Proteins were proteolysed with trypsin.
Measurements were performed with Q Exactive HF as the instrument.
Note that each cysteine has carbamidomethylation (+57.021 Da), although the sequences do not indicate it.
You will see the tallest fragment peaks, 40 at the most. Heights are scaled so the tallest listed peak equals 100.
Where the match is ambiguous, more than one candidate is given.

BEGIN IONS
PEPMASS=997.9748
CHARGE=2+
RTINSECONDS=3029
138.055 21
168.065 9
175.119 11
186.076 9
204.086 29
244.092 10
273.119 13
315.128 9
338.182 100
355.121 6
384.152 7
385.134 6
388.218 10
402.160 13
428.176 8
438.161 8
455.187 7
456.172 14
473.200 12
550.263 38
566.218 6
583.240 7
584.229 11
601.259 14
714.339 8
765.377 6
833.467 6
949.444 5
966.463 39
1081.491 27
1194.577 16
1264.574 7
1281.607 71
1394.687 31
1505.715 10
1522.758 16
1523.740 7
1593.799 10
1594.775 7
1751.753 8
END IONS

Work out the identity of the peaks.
[(175.119, "y1 +R"), (338.182, "y2 +Y"), (550.263, "y4 +PD"), (966.463, "y8"), (1081.491, "y9 +D"), (1194.577, "y10 +I"), (1281.607, "y11 +S"), (1394.687, "y12 +I"), (1522.758, "y13 +Q"), (1593.799, "y14 +A"), (273.119, "b3 +TGN"), (402.160, "b4 +E"), (473.200, "b5 +A"), (601.259, "b6 +Q"), (714.339, "b7 +I"), (949.444, "y8-NH3"), (1264.574, "y11-NH3"), (1505.715, "y13-NH3"), (384.152, "b4-H2O"), (385.134, "b4-NH3"), (455.187, "b5-H2O"), (456.172, "b5-NH3"), (583.240, "b6-H2O"), (584.229, "b6-NH3"), (244.092, "int(NE)"), (315.128, "int(NEA)")]

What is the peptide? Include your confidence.
TGNEAQISIDSNSKPDYR
Reliability: near certain

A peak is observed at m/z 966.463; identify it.
For m/z 966.463, the assignment is y8: the last 8 residues (SNSKPDYR), charge 1+.